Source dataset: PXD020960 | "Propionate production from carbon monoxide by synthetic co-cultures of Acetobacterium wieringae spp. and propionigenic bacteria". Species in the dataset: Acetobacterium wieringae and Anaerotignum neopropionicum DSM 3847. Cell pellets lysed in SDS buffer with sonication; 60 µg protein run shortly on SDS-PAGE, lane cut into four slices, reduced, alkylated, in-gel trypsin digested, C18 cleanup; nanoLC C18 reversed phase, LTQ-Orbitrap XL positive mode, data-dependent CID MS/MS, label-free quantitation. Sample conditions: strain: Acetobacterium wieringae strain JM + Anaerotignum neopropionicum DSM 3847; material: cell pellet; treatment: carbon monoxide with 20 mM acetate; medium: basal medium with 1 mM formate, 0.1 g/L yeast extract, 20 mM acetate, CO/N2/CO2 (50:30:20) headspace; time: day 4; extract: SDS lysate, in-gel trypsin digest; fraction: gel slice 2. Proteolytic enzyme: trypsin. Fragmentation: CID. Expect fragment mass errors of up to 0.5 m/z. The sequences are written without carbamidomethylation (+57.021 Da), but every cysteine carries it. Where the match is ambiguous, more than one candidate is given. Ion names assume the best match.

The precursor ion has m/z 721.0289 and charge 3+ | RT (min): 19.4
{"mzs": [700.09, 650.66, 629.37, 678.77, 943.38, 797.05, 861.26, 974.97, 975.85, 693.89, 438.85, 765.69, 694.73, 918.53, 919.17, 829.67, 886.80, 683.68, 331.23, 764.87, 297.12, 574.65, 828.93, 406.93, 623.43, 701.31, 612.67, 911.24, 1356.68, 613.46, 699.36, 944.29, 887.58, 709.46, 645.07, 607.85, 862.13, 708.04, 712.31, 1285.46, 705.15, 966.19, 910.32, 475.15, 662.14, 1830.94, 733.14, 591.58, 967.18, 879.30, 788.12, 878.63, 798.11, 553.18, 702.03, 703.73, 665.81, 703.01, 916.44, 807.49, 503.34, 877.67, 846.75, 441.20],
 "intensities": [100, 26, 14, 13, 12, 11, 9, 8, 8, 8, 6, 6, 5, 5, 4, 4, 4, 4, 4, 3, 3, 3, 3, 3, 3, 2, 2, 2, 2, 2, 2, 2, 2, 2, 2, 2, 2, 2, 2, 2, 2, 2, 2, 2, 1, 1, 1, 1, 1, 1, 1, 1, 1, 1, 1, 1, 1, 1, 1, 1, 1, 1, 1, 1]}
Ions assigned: 297.12 y4²⁺; 331.23 y2; 406.93 y10³⁺; 438.85 y7²⁺; 574.65 y14³⁺; 612.67 y15³⁺; 650.66 y16³⁺; 678.77 b12²⁺; 797.05 y13²⁺; 861.26 y14²⁺; 918.53 y15²⁺; 974.97 y16²⁺; 1356.68 b12
Peptide matches:
1. LVLDKNNM[Oxidation]VIEAPDM[Oxidation]DRR (confident)
PTMs: oxidation on M8 and oxidation on M15 | Mass error: -0.9 ppm | Matched intensity: 29% | Bonds covered: 9 of 17 | Order not shown by the fragments: L1-V2, N6-M8, V9-E11, P13-D14, M15-D16